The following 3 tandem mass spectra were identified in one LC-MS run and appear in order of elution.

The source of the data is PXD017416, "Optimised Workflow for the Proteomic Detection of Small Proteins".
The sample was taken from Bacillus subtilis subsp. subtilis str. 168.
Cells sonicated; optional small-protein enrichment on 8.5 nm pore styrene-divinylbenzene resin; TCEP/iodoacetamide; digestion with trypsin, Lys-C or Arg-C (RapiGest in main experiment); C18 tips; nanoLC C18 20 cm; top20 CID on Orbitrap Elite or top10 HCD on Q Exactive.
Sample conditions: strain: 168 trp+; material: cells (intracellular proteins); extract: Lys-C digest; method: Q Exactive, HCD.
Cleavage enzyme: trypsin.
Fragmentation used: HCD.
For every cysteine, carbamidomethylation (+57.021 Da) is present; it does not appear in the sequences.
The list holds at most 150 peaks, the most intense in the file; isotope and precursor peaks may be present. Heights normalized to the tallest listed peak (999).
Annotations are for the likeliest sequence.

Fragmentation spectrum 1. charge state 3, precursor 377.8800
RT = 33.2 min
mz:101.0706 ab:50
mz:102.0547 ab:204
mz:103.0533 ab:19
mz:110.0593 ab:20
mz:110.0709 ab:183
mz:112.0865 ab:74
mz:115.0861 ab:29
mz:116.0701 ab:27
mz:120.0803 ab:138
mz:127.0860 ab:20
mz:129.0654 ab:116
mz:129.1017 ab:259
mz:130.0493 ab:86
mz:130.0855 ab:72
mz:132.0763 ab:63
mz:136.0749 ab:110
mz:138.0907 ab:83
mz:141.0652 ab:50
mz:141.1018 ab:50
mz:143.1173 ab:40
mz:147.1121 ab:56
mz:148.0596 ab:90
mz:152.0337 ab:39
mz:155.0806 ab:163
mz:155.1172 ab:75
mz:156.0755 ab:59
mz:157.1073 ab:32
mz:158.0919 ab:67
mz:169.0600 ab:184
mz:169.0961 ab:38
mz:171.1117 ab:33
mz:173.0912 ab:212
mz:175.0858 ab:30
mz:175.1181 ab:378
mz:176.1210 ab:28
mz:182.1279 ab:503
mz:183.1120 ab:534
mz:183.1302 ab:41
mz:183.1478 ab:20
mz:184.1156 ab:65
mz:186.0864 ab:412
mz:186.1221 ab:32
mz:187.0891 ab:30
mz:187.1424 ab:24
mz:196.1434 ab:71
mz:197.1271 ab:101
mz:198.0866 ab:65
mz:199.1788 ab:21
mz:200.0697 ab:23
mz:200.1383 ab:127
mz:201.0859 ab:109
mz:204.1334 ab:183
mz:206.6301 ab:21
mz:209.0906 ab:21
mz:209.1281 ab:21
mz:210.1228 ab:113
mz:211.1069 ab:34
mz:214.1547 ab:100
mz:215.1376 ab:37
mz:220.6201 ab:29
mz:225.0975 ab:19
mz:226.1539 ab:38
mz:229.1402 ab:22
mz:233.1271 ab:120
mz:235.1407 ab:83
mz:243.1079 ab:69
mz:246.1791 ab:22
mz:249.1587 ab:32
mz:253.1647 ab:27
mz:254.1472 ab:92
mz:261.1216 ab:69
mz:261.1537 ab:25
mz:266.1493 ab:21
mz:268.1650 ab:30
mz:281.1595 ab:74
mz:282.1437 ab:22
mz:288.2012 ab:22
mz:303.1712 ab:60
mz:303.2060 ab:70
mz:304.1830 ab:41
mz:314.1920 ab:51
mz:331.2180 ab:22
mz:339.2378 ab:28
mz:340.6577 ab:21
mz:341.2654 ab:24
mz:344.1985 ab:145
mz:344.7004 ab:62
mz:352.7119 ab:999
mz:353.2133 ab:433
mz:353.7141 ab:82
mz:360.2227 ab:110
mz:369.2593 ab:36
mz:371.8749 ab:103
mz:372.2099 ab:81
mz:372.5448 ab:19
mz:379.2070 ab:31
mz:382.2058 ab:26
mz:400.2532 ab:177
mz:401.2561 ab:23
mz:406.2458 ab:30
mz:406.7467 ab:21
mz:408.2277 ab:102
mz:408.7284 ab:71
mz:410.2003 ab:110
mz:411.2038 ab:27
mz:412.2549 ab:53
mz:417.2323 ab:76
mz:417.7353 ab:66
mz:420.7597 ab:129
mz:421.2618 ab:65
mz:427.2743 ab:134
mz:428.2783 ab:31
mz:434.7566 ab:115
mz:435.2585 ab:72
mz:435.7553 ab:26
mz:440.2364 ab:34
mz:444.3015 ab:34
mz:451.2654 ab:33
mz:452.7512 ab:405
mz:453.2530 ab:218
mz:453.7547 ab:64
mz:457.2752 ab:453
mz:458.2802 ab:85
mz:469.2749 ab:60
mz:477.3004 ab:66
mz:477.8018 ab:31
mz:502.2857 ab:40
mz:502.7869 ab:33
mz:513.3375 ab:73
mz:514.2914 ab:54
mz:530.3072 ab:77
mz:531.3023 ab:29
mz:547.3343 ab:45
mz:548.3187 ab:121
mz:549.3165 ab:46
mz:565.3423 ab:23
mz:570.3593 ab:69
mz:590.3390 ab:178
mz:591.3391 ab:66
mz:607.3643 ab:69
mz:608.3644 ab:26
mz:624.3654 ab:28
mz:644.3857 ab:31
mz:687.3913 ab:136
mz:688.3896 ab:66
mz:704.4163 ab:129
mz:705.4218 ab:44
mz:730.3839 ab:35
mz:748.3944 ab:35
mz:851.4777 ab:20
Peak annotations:
175.12,y1 +R
331.22,y2 +R
444.30,y3 +I
607.36,y4 +Y
304.18,y4^2
704.42,y5 +P
352.71,y5^2
417.23,y6^2 +E
452.75,y7^2 +A
502.29,y8^2 +V
157.11,y1-18
158.09,y1-17
314.19,y2-17
427.27,y3-17
590.34,y4-17
687.39,y5-17
344.20,y5-17^2
408.23,y6-18^2
210.12,b2-18
211.11,b2-17
281.16,b3-18
282.14,b3-17
410.20,b4-18
101.07,a1
200.14,a2
371.87,prec-18^3
530.31,internal-PYIR
102.05,Imm-E
112.09,Imm-R-17
136.07,Imm-Y
176.12,y1+i
344.70,y5-17^2+i
353.21,y5^2+i
353.71,y5^2+2i
372.21,prec-18^3+i
372.54,prec-18^3+2i
408.73,y6-18^2+i
411.20,b4-18+i
417.74,y6^2+i
428.28,y3-17+i
453.25,y7^2+i
453.75,y7^2+2i
502.79,y8^2+i
591.34,y4-17+i
608.36,y4+i
688.39,y5-17+i
705.42,y5+i
Sequences that fit:
* QVAEPYIRR (99%)
Precursor mass error: -1.3 ppm
Observed mass: 1130.618 Da

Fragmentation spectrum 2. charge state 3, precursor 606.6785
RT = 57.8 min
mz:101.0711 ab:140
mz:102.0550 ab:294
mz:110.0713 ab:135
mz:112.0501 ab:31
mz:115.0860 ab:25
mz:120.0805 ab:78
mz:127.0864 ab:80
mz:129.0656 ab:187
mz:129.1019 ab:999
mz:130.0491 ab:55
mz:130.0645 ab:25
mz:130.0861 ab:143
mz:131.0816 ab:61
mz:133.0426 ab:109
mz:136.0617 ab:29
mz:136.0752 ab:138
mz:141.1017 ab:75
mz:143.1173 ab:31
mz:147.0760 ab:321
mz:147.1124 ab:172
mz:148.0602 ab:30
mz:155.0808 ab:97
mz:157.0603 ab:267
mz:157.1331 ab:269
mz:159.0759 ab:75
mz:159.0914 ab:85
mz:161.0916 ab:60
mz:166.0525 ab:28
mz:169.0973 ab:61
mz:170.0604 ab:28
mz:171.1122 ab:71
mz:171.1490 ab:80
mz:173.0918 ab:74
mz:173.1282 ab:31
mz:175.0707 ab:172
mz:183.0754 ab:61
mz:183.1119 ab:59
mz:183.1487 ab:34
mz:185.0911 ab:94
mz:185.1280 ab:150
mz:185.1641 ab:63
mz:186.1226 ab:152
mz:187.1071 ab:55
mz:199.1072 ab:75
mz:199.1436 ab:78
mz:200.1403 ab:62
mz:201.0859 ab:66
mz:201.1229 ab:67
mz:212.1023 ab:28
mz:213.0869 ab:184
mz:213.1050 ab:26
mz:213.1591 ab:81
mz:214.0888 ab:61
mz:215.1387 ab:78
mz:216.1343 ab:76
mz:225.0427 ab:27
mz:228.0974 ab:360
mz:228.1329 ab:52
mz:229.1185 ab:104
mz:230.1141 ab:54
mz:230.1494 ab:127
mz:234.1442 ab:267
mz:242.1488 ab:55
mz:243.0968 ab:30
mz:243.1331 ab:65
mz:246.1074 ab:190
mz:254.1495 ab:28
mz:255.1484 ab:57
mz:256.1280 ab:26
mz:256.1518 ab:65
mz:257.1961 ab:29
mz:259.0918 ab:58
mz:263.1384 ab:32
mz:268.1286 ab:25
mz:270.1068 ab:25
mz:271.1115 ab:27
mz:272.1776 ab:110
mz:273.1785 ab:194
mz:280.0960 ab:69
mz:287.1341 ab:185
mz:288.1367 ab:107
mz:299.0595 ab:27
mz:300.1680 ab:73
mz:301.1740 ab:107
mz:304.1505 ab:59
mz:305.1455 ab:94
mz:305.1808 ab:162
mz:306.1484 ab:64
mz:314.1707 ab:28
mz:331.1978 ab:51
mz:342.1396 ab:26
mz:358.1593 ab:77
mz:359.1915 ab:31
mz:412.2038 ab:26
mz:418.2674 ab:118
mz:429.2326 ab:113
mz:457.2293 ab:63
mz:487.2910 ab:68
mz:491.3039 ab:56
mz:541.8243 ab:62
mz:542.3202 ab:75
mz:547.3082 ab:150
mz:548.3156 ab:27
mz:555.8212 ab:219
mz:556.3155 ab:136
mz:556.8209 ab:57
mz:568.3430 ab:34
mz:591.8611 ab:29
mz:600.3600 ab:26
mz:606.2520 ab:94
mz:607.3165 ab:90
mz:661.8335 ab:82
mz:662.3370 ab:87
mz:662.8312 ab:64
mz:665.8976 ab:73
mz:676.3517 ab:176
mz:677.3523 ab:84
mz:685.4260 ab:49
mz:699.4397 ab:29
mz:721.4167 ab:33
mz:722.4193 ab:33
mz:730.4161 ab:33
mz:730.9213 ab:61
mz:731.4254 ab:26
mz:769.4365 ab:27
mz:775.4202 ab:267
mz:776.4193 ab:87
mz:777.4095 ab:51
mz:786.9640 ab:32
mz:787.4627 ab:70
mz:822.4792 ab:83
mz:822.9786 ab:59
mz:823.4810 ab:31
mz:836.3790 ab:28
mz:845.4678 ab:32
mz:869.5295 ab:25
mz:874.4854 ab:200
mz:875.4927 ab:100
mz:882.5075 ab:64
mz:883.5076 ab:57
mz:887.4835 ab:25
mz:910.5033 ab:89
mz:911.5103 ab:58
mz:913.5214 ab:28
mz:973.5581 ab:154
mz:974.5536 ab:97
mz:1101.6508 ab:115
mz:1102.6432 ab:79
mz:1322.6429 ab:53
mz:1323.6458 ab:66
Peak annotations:
147.11,y1 +K
234.14,y2 +S
305.18,y3 +A
418.27,y4 +I
547.31,y5 +E
676.35,y6 +E
775.42,y7 +V
874.49,y8 +V
973.56,y9 +V
1101.65,y10 +K
665.90,y12^2 +TK
730.42,y13^2 +E
786.96,y14^2 +I
822.48,y15^2 +A
175.07,b2 +SS
246.11,b3 +A
359.19,b4 +I
845.47,b8
129.10,y1-18
130.09,y1-17
216.13,y2-18
201.12,y4-17^2
429.23,y8-17^2
542.32,y10-18^2
721.42,y13-18^2
157.06,b2-18
228.10,b3-18
147.08,a2
331.20,a4
314.17,internal-AIE
358.16,internal-VEE
457.23,internal-VVEE
102.06,Imm-E
548.32,y5+i
677.35,y6+i
776.42,y7+i
822.98,y15^2+i
823.48,y15^2+2i
875.49,y8+i
974.55,y9+i
Sequences that fit:
* SSAIETKKVVVEEIASK (99%)
Precursor mass error: -0.5 ppm
Observed mass: 1817.014 Da

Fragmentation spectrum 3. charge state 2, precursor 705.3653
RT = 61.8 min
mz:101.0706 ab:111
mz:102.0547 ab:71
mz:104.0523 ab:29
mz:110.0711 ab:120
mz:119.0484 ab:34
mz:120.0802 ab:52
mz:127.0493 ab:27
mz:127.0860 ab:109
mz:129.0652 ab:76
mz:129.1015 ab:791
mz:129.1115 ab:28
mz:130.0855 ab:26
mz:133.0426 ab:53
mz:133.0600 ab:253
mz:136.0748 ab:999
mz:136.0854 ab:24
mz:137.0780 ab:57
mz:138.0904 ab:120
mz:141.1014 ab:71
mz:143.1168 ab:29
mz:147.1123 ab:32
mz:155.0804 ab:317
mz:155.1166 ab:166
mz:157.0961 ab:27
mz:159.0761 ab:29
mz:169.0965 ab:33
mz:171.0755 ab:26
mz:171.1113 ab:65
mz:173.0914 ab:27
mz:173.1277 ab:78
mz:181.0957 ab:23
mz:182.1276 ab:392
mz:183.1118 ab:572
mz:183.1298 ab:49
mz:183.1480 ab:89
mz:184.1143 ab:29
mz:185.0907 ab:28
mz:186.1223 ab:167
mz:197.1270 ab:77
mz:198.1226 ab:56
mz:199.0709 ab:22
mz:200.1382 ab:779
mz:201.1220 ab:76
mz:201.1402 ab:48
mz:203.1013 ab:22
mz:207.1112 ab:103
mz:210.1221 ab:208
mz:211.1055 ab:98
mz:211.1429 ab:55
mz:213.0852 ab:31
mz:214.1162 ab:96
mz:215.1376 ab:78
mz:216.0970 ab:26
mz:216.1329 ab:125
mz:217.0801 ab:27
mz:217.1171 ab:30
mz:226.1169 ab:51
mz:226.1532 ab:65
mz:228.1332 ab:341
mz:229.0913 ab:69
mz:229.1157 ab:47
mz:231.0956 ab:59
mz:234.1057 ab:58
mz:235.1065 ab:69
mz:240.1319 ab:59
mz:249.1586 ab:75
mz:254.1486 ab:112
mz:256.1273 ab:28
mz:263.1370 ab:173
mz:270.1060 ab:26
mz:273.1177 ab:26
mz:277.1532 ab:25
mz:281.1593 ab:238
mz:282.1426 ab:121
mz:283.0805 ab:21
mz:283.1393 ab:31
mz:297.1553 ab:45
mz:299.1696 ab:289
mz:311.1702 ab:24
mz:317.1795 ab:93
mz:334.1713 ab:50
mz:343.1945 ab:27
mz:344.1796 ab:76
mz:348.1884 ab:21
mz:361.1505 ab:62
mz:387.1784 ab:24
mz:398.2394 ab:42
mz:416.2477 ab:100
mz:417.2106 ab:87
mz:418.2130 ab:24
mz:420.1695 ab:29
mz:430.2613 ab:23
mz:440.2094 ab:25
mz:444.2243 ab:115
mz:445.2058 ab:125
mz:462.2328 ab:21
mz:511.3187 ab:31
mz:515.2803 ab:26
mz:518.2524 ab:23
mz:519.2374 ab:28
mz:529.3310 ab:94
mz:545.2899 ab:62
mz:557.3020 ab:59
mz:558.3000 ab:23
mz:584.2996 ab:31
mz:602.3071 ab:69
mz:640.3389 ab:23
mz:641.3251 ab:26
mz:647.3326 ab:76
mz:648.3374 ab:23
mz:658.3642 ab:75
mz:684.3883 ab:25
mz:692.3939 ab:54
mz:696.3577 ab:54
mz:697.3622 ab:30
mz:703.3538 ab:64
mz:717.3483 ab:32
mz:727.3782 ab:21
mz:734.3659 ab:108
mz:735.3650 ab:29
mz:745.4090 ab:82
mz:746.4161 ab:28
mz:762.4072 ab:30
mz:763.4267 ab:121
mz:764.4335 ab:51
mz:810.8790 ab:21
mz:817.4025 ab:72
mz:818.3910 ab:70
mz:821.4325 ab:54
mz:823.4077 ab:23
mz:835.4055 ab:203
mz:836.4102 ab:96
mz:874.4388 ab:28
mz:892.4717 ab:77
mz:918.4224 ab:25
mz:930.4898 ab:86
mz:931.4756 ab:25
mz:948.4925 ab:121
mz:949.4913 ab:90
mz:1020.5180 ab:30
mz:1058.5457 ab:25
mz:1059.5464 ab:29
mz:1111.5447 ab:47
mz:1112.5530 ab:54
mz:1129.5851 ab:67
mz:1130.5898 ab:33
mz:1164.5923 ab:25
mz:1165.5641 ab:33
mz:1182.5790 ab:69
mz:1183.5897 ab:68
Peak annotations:
133.06,y1 +N
234.11,y2 +T
420.17,y4 +EG
519.24,y5 +V
647.33,y6 +K
734.37,y7 +S
835.41,y8 +T
948.49,y9 +L
1111.54,y10 +Y
1182.58,y11 +A
641.33,y12^2 +V
228.13,b2 +QV
299.17,b3 +A
462.23,b4 +Y
216.10,y2-18
217.08,y2-17
273.12,y3-18
817.40,y8-18
818.39,y8-17
930.49,y9-18
931.48,y9-17
1164.59,y11-18
1165.56,y11-17
210.12,b2-18
211.11,b2-17
281.16,b3-18
282.14,b3-17
444.22,b4-18
445.21,b4-17
557.30,b5-18
101.07,a1
200.14,a2
696.36,prec-18^2
143.12,internal-VA-28
159.08,internal-GT
171.11,internal-VA
197.13,internal-LT-18
198.12,internal-SK-18
201.12,internal-VE-28
207.11,internal-AY-28
215.14,internal-LT
216.13,internal-SK
229.12,internal-VE
235.11,internal-AY
249.16,internal-YL-28
277.15,internal-YL
317.18,internal-TSK
334.17,internal-VAY
348.19,internal-AYL
416.25,internal-TSKV
430.26,internal-LTSK
102.05,Imm-E
136.07,Imm-Y
137.08,Imm-Y+i
201.14,a2+i
558.30,b5-18+i
648.34,y6+i
735.37,y7+i
836.41,y8+i
949.49,y9+i
1112.55,y10+i
1183.59,y11+i
Sequences that fit:
* QVAYLTSKVEGTN (99%)
Precursor mass error: -2.7 ppm
Observed mass: 1408.716 Da